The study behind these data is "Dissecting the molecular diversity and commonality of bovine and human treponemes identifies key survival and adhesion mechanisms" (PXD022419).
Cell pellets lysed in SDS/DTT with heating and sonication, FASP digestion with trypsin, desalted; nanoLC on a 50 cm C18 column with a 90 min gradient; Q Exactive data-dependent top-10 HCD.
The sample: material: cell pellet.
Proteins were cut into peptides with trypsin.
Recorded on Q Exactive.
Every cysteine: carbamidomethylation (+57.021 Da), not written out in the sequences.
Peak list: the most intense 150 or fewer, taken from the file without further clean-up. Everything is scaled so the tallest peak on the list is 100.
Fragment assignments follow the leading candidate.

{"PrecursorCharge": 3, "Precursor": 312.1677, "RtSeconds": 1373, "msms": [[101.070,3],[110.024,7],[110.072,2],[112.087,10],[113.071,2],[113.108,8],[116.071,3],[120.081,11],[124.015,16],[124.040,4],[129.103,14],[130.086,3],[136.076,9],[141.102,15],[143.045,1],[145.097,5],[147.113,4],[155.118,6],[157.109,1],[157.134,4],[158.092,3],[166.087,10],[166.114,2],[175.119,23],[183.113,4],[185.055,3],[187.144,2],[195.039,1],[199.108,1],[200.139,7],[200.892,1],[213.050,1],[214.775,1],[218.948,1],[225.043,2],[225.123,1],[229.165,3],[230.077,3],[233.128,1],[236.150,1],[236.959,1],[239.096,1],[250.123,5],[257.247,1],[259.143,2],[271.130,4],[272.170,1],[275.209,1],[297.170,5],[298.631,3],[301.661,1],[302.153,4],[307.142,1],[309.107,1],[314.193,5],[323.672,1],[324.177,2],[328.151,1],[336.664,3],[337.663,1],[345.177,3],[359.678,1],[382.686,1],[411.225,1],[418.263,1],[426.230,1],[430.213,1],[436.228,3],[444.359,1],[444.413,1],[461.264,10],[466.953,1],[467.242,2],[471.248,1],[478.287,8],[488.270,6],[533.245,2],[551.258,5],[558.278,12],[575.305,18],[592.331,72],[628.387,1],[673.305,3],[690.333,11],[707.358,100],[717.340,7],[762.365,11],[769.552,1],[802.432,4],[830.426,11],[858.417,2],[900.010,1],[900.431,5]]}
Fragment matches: 112.087: immonium R-NH3, 120.081: immonium F, 157.109: y1-H2O, 158.092: y1-NH3, 166.114: y2²⁺, 175.119: y1, 200.139: a2, 230.077: internal-DN, 314.193: y2-NH3, 345.177: y5-H2O²⁺, 461.264: y3-NH3, 478.287: y3, 533.245: internal-DNFR, 575.305: y4-NH3, 592.331: y4, 690.333: y5-NH3, 707.358: y5, 802.432: y6-H2O
Peptide call: NIDNFRR
Match confidence: 99%
Lower-ranked matches: none found
Calculated mass: 933.4781 Da | Precursor mass error: +3.4 ppm | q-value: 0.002